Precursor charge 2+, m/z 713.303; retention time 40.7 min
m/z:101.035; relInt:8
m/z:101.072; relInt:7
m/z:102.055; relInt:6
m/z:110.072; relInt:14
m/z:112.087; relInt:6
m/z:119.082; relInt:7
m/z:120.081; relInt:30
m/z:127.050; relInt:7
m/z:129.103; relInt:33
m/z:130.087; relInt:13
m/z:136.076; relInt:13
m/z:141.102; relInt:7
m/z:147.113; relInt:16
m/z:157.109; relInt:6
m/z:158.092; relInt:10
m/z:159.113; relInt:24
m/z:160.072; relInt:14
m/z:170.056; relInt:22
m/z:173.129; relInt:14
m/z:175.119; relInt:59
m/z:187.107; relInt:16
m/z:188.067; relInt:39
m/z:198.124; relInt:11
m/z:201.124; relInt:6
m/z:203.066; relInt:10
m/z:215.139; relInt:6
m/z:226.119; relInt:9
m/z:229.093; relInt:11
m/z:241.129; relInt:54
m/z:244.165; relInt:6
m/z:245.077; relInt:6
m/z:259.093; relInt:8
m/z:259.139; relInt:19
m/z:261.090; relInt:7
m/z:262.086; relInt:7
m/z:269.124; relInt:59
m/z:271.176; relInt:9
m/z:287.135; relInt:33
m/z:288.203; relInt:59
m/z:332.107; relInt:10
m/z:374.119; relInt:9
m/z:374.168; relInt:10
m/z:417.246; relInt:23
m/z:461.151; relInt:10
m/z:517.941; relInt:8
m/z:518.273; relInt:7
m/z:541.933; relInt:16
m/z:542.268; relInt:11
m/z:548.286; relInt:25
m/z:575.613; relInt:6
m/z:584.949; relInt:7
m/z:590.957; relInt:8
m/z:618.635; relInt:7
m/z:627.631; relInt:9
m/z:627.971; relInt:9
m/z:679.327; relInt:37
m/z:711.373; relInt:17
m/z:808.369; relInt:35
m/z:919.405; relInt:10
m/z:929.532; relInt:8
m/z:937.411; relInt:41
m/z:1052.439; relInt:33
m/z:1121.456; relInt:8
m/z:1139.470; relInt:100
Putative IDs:
1. [+43.0058]-GSVSDEEMMELR (99%)
Modifications: carbamylation on the N-terminus | Molecular formula: C55H92N16O24S2 | Protein's organism: Homo sapiens | Residues whose order the peaks leave open: none
Peaks accounted for:
m/z:101.035; relInt:8; id:b1
m/z:101.072; relInt:7; id:?
m/z:102.055; relInt:6; id:imm(E)
m/z:110.072; relInt:14; id:?
m/z:112.087; relInt:6; id:imm(R-17)
m/z:119.082; relInt:7; id:?
m/z:120.081; relInt:30; id:?
m/z:127.050; relInt:7; id:?
m/z:129.103; relInt:33; id:?
m/z:130.087; relInt:13; id:?
m/z:136.076; relInt:13; id:?
m/z:141.102; relInt:7; id:?
m/z:147.113; relInt:16; id:?
m/z:157.109; relInt:6; id:y1-18
m/z:158.092; relInt:10; id:y1-17
m/z:159.113; relInt:24; id:internal-SV-28
m/z:160.072; relInt:14; id:a2
m/z:170.056; relInt:22; id:b2-18
m/z:173.129; relInt:14; id:?
m/z:175.119; relInt:59; id:y1
m/z:187.107; relInt:16; id:internal-SV
m/z:188.067; relInt:39; id:b2
m/z:198.124; relInt:11; id:?
m/z:201.124; relInt:6; id:?
m/z:203.066; relInt:10; id:internal-SD
m/z:215.139; relInt:6; id:?
m/z:226.119; relInt:9; id:?
m/z:229.093; relInt:11; id:?
m/z:241.129; relInt:54; id:?
m/z:244.165; relInt:6; id:?
m/z:245.077; relInt:6; id:internal-DE
m/z:259.093; relInt:8; id:internal-EE
m/z:259.139; relInt:19; id:a3
m/z:261.090; relInt:7; id:internal-EM
m/z:262.086; relInt:7; id:?
m/z:269.124; relInt:59; id:b3-18
m/z:271.176; relInt:9; id:y2-17
m/z:287.135; relInt:33; id:b3
m/z:288.203; relInt:59; id:y2
m/z:332.107; relInt:10; id:internal-SDE
m/z:374.119; relInt:9; id:internal-DEE
m/z:374.168; relInt:10; id:b4
m/z:417.246; relInt:23; id:y3
m/z:461.151; relInt:10; id:internal-SDEE
m/z:517.941; relInt:8; id:?
m/z:518.273; relInt:7; id:?
m/z:541.933; relInt:16; id:?
m/z:542.268; relInt:11; id:?
m/z:548.286; relInt:25; id:y4
m/z:575.613; relInt:6; id:?
m/z:584.949; relInt:7; id:?
m/z:590.957; relInt:8; id:?
m/z:618.635; relInt:7; id:?
m/z:627.631; relInt:9; id:?
m/z:627.971; relInt:9; id:?
m/z:679.327; relInt:37; id:y5
m/z:711.373; relInt:17; id:?
m/z:808.369; relInt:35; id:y6
m/z:919.405; relInt:10; id:y7-18
m/z:929.532; relInt:8; id:?
m/z:937.411; relInt:41; id:y7
m/z:1052.439; relInt:33; id:y8
m/z:1121.456; relInt:8; id:y9-18
m/z:1139.470; relInt:100; id:y9

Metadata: Source species: Homo sapiens. Recorded for this sample: material: lung tissue; clinical group: lung squamous cell carcinoma tumor; method: label-free LC-MS/MS, Q Exactive, basic reversed-phase fractionation; fraction: bRPLC fraction 07. Peptides were generated by digestion with trypsin. Acquired with HCD fragmentation.